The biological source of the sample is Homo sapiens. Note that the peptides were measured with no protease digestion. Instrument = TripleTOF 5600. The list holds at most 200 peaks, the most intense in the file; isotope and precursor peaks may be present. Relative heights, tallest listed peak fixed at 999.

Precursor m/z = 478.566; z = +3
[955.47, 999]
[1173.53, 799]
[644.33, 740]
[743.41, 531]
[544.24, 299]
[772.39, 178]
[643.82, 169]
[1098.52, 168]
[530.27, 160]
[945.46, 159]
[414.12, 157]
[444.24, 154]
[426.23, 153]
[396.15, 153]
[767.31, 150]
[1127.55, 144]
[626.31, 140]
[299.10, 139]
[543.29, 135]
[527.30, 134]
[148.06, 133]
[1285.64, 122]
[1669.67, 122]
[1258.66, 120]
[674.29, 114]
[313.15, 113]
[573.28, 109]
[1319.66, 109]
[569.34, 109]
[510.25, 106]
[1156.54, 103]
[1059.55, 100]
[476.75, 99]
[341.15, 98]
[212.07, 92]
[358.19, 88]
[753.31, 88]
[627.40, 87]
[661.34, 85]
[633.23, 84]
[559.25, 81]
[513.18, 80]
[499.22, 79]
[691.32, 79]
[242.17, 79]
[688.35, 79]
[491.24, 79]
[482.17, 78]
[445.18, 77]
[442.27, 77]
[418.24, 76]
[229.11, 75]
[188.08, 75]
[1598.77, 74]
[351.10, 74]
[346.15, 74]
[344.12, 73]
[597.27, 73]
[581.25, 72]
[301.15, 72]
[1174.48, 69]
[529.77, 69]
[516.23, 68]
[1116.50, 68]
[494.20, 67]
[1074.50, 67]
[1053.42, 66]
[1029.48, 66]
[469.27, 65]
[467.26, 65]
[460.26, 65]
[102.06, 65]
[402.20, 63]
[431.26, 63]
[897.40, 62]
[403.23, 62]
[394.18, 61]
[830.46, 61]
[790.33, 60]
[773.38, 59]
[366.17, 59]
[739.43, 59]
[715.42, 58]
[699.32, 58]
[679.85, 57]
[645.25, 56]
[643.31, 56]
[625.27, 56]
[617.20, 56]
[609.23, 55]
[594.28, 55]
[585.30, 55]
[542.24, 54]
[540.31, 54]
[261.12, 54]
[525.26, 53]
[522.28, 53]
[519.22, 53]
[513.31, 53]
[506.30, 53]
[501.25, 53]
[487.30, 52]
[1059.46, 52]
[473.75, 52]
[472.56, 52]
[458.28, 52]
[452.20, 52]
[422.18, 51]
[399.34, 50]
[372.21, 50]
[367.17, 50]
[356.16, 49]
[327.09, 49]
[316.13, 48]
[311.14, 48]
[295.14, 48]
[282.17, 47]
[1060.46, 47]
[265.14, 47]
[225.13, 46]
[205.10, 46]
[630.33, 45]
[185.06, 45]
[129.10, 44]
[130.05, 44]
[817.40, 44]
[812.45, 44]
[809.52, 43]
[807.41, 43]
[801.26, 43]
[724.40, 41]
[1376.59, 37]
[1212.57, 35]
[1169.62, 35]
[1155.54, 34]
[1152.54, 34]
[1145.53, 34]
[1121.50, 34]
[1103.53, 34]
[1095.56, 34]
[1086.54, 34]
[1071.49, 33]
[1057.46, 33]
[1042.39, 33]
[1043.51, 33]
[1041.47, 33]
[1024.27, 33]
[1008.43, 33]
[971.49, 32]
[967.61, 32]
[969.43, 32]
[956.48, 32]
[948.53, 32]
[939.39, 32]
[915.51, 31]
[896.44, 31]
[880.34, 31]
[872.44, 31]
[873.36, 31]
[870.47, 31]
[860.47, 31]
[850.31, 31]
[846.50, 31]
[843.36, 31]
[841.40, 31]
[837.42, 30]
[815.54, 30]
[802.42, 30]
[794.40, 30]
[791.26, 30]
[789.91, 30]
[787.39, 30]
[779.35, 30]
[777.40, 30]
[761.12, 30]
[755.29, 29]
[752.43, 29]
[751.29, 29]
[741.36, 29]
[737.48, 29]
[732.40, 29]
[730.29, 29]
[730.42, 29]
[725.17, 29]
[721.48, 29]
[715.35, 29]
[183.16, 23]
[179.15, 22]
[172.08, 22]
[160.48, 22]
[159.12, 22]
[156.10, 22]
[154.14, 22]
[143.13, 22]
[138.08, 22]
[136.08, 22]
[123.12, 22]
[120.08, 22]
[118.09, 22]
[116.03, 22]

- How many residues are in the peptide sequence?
  Peptide length = 13 residues.

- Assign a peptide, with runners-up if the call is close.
  * DSKLEAVSDNNLE (prob. 0.99)

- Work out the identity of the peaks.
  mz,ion
148.06,y1
691.32,y6
1103.53,y10
444.24,b4
573.28,b5
644.33,b6
743.41,b7
372.21,b7^2
830.46,b8
945.46,b9
1059.46,b10
530.27,b10^2
1173.53,b11
643.82,b12^2
130.05,y1-18
674.29,y6-17
843.36,y8-18
1086.54,y10-17
185.06,b2-18
313.15,b3-18
426.23,b4-18
626.31,b6-18
812.45,b8-18
1041.47,b10-18
1155.54,b11-18
1156.54,b11-17
472.56,precursor-18^3
344.12,int. DNN
442.27,int. KLEA
1060.46,b10 13C